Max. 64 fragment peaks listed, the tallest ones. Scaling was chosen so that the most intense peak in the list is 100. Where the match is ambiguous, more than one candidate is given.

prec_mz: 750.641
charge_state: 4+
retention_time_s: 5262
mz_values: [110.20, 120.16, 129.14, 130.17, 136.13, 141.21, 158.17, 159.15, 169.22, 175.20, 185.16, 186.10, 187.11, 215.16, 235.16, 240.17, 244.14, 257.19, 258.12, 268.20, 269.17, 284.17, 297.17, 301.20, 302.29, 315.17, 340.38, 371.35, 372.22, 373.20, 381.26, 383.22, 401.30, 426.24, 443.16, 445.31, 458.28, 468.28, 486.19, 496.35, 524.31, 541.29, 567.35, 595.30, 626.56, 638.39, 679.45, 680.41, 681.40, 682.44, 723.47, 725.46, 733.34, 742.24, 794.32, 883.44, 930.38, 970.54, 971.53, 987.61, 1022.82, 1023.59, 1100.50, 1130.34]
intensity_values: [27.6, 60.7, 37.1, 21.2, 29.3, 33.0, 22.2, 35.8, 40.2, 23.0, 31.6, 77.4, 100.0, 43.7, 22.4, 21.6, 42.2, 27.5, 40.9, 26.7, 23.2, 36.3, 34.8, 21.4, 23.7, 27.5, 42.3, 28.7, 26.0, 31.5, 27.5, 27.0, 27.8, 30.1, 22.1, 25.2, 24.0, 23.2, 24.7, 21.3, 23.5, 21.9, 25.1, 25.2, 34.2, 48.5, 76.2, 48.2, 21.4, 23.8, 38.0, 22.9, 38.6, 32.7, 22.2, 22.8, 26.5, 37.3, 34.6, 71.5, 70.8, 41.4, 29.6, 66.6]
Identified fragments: y3++ +VAK = 159.15, y4+ +Q = 445.31, y6+ +PH = 679.45, y6++ = 340.38, y8+ +GF = 883.44, y9+ +S = 970.54, y12++ +PAL = 626.56, y15++ +HPT = 794.32, y16+++ +L = 567.35, y19++ +AC(cam)L = 1022.82, y19+++ = 682.44, b2+ +AN = 186.10, b3+ +A = 257.19, b5+ +GE = 443.16, b8+ +N(deam)AL = 742.24, b3-NH3+ = 240.17, b6-NH3+ = 541.29, a2+ = 158.17, y1-H2O+ or b3++ = 129.14, y14++ or b8-NH3+ = 725.46, immonium H = 110.20, immonium F = 120.16
Suggested sequence: ANAGEN(deam)ALTLAC(cam)LLHPTPALSGFPHQVAK
Estimated confidence: toss-up
Could also be: AN(deam)AGENALTLAC(cam)LLHPTPALSGFPHQVAK - long shot
The doubt is over which residue is modified.

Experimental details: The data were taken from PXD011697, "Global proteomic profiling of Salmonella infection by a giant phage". Organism: Salmonella phage SPN3US. The digesting enzyme was trypsin. Note that the instrument was Orbitrap Fusion Lumos. Fragment m/z values are accurate only to about 0.5.